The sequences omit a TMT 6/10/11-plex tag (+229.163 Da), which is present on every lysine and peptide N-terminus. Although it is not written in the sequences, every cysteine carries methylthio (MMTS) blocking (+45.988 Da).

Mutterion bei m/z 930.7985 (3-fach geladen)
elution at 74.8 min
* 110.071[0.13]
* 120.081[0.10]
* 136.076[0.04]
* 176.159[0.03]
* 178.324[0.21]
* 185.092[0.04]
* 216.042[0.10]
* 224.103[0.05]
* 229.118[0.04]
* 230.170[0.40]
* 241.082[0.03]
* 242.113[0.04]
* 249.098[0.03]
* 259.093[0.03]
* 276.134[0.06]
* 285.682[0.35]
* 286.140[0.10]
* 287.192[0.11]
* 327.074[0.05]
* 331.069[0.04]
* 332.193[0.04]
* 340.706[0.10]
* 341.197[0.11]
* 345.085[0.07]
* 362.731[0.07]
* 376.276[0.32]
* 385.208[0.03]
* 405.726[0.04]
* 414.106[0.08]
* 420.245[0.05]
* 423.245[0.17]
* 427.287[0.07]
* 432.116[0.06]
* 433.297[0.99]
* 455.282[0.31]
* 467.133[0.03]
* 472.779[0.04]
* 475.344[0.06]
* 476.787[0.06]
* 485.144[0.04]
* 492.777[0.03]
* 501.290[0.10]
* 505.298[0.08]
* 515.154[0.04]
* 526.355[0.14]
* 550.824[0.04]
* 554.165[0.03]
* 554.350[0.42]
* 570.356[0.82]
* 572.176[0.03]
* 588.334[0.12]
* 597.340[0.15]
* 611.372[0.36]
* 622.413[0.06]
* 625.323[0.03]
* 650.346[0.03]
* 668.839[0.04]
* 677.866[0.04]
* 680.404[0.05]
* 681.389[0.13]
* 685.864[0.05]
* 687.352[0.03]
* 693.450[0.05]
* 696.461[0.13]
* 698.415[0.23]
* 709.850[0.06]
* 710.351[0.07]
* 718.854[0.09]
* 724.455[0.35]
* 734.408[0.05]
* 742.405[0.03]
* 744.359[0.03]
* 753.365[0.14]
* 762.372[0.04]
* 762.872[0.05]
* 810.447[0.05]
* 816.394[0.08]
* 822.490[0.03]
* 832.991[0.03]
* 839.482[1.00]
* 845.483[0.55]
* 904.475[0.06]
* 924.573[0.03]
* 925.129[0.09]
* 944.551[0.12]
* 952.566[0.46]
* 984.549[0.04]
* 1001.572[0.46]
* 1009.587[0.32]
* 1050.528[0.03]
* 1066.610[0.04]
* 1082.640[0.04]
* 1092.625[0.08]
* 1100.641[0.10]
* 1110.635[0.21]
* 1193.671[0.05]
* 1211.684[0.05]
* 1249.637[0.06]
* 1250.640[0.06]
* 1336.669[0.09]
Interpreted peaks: y1 376.276, y2 433.297, y3 570.356, y3²⁺ 285.682, y4 698.415, y5 845.483, y5²⁺ 423.245, y6 944.551, y6²⁺ 472.779, y7 1001.572, y7²⁺ 501.290, y8 1100.641, y8²⁺ 550.824, y9 1249.637, y9²⁺ 625.323, y10 1336.669, y10²⁺ 668.839, b1 287.192, b3 455.282, b4 554.350, b5 611.372, b6 724.455, b7 839.482, b8 952.566, b9 1009.587, b10 1110.635, b11 1211.684, y4-H2O 680.404, y4-NH3 681.389, y4-NH3²⁺ 341.197, y7-NH3 984.549, y7-NH3²⁺ 492.777, b10-H2O 1092.625, b11-H2O 1193.671, a3 427.287, a4 526.355, a6 696.461, a8 924.573, a10 1082.640, prec-NH3³⁺ 925.129, int ID 229.118, int FQ 276.134, int GID 286.140, int TY(ph)-H2O 327.074, int Y(ph)S 331.069, int TY(ph) 345.085, int VGID 385.208, int TY(ph)S-H2O 414.106, int TY(ph)S 432.116, H immonium 110.071, F immonium 120.081, Y immonium 136.076, Y(ph) immonium 216.042, whole tag 230.170, y9+i 1250.640
Shortlist:
1. GPAVGIDLGTTY(ph)SCVGVFQHGK 75%
2. GPAVGIDLGTT(ph)YSCVGVFQHGK 20%
Same sequence; the site is what is uncertain.
Protein match: Heat shock cognate 71 kDa protein (Hspa8, P63017)
Species: Mus musculus
Measured neutral mass: 2789.374 Da

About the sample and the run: Organism of origin: Mus musculus. The sample: strain: C57BL/6J; material: quadriceps muscle; extract: TiO2 phosphopeptide enrichment (acetyl-lysine flow-through); sex: male; mixed groups: young, aged, aged + Corylin, pooled reference. Proteolytic enzyme: trypsin. Data acquired on Orbitrap Fusion Lumos.